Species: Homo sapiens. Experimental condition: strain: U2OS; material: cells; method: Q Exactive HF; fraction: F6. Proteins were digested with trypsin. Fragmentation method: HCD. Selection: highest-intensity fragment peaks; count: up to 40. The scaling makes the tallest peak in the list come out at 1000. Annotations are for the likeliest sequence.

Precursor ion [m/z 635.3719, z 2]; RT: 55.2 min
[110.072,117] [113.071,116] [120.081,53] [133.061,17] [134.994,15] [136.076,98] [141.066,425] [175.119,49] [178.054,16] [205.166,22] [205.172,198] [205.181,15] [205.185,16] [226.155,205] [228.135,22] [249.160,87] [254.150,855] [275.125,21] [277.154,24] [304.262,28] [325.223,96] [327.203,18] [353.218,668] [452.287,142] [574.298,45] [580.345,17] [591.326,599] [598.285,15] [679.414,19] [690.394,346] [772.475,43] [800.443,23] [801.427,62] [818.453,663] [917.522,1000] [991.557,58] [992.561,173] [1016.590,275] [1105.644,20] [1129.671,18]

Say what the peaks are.
y8 = 917.52, b2 = 254.15, b3 = 353.22, y7 = 818.45, y5 = 591.33, b1 = 141.07, y6 = 690.39, y9 = 1016.59, a2 = 226.16, b4 = 452.29, a1 = 113.07, a3 = 325.22, y7-NH3 = 801.43, immonium F = 120.08, y1 = 175.12, y5-NH3 = 574.30, y7-H2O = 800.44, VQ internal = 228.14, b6 = 679.41, y10 = 1129.67, VVQ internal = 327.20, b5 = 580.35

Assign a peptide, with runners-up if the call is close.
[Carbamyl]-PLVVQVPTFAR
Certainty: 0.99
Runners-up: nothing close

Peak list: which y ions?
y1, y5, y6, y7, y8, y9 and y10.

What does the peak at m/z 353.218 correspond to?
The annotation at m/z 353.218 is b3, which stands for the first 3 residues (PLV), charge 1+.

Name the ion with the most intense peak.
The peak at m/z 917.522 is y8: the last 8 residues (VQVPTFAR), charge 1+.